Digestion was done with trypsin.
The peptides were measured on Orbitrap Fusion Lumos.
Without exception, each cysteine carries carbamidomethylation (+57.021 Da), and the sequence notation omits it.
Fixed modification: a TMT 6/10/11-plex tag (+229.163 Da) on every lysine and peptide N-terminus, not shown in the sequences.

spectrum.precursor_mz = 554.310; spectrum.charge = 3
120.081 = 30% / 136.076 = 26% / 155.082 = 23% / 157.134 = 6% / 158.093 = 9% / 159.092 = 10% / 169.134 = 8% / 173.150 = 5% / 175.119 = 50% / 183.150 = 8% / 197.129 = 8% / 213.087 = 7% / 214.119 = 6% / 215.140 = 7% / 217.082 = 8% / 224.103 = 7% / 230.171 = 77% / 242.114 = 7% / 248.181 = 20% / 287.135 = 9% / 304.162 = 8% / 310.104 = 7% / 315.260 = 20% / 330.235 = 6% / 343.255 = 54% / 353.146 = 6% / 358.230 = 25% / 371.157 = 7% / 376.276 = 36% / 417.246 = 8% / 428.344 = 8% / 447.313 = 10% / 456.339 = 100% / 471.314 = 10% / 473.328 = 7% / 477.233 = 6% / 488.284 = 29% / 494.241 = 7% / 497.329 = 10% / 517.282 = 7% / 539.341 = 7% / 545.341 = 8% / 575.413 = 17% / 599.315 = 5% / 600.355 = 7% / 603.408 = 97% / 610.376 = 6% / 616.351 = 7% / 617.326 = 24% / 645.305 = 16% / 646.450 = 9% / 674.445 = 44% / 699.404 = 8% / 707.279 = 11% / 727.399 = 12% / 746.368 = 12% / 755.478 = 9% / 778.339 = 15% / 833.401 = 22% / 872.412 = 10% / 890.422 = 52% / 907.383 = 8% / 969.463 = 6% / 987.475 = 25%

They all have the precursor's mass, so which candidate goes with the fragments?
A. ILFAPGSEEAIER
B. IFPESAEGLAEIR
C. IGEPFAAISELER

A, that is, ILFAPGSEEAIER. In terms of matched b and y ions, the counts are 14 for A, 4 for B and 4 for C.

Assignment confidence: secure, 99%
Interpreted peaks: 120.081 is immonium F, 155.082 is PG internal, 158.093 is y1-NH3, 175.119 is y1, 217.082 is SE internal, 224.103 is PGS-H2O internal, 230.171 is whole tag, 242.114 is PGS internal, 287.135 is y2-NH3, 304.162 is y2, 315.260 is a1, 343.255 is b1, 371.157 is PGSE internal, 417.246 is y3, 428.344 is a2, 456.339 is b2, 488.284 is y4, 494.241 is y9(2+), 575.413 is a3, 599.315 is y5-H2O, 603.408 is b3, 617.326 is y5, 646.450 is a4, 674.445 is b4, 746.368 is y6, 833.401 is y7, 872.412 is y8-H2O, 890.422 is y8, 969.463 is y9-H2O, 987.475 is y9